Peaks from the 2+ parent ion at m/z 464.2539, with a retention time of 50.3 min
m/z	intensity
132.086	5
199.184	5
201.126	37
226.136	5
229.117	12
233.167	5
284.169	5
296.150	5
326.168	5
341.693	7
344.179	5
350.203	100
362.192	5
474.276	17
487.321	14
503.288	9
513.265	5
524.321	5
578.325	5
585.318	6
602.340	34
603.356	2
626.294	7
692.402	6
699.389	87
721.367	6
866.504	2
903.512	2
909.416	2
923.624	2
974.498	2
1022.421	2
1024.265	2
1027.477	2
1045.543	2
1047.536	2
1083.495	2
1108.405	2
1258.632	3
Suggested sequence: DLPQLWR
Confidence in the match: fair
Precursor neutral mass: 926.493 Da
Ion assignments:
y5^2	350.203
y5	699.389
a2	201.126
y4	602.340
y3	474.276
b2	229.117
y5-NH3^2	341.693
y4-NH3	585.318
b3	326.168

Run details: Digestion protease: trypsin.